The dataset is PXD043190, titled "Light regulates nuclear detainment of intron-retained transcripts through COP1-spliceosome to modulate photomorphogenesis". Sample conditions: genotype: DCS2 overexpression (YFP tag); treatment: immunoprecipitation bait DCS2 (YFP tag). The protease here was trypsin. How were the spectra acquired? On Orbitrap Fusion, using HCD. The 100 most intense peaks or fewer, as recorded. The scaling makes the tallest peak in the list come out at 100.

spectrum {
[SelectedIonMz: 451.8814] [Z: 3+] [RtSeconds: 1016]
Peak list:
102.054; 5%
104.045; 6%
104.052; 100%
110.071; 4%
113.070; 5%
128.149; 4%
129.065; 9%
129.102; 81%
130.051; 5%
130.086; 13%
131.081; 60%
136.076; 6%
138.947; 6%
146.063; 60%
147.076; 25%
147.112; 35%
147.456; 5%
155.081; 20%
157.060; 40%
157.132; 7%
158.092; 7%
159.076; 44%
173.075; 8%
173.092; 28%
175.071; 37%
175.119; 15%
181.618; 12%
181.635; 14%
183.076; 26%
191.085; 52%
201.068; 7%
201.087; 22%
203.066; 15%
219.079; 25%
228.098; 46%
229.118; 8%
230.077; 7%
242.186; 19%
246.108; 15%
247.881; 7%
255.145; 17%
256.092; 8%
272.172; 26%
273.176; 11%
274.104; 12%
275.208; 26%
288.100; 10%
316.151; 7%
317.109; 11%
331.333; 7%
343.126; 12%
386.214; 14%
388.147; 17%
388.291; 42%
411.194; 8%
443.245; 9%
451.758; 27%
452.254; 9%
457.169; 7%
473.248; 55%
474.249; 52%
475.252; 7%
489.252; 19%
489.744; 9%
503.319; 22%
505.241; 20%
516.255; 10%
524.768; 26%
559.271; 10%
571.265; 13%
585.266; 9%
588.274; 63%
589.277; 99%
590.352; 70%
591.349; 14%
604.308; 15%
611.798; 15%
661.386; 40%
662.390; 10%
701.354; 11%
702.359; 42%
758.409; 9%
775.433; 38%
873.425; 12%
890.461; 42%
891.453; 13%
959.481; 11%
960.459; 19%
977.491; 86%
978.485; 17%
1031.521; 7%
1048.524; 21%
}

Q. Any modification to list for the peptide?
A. No modifications to list.

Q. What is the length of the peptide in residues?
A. Length: 13 residues.

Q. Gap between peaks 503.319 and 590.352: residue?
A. Observed difference: 87.033. Matching residue: serine (S). Residue mass: 87.032.

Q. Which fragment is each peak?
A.
104.052,immonium M
129.102,y(1)-H2O
130.086,y(1)-NH3
147.112,y(1)
191.085,a(2)
201.068,b(2)-H2O
219.079,b(2)
228.098,internal-SSA-H2O
246.108,internal-SSA
256.092,internal-ASD-H2O
274.104,internal-ASD
275.208,y(2)
288.100,b(3)-H2O
316.151,internal-SDL
317.109,internal-SDN
388.147,internal-ASDN
388.291,y(3)
489.252,y(9) 2+
503.319,y(4)
516.255,y(10)-NH3 2+
524.768,y(10) 2+
559.271,y(11)-H2O 2+
590.352,y(5)
611.798,y(12) 2+
661.386,y(6)
662.390,y(6) iso1
758.409,y(7)-NH3
775.433,y(7)
873.425,y(8)-NH3
890.461,y(8)
959.481,y(9)-H2O
960.459,y(9)-NH3
977.491,y(9)
1048.524,y(10)

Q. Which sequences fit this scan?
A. MSSASDNASDLKK - almost certain

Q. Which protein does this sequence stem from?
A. ATP synthase gamma chain 1, chloroplastic (ATPC1, Q01908), residues 332 to 344 (not unique: other genes encoding it, 2).

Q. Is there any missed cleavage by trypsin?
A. 1 in total, after K12.

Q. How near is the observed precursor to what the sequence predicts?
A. Theory gives m/z 451.8820; the error is then -1.3 ppm.